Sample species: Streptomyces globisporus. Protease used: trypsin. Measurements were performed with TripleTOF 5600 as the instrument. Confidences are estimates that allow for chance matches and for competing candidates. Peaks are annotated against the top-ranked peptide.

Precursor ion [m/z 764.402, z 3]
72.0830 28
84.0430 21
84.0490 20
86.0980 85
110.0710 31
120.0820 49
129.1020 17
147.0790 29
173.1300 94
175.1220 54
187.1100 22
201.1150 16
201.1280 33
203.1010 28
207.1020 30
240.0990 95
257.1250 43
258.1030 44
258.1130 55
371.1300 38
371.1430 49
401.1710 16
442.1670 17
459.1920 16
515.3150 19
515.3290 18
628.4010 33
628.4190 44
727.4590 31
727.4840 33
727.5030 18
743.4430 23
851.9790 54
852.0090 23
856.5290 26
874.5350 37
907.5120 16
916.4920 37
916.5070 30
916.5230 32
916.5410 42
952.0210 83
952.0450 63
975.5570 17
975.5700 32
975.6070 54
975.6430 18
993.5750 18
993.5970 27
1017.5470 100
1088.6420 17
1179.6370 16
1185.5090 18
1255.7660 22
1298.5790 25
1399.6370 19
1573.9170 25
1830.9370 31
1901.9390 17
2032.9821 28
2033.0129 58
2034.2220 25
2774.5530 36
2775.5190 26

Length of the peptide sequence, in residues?
Its length is 19 residues.

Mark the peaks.
m/z 175.1220: y1
m/z 515.3290: y4
m/z 628.4190: y5
m/z 727.4840: y6
m/z 874.5350: y7
m/z 975.6070: y8
m/z 1573.9170: y13
m/z 852.0090: y14²⁺
m/z 916.5230: y15²⁺
m/z 952.0450: y16²⁺
m/z 1017.5470: y17²⁺
m/z 258.1130: b2
m/z 907.5120: y15-H2O²⁺
m/z 240.0990: b2-H2O
m/z 371.1430: b3-H2O
m/z 442.1670: b4-H2O
m/z 1185.5090: b10-H2O
m/z 1298.5790: b11-H2O
m/z 1399.6370: b12-H2O
m/z 72.0830: imm(V)
m/z 86.0980: imm(L/I)
m/z 120.0820: imm(F)

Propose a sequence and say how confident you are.
EQMAEELDRTLTFVLNLLR - 99%

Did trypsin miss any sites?
Cleavage was missed after R9, for a total of 1.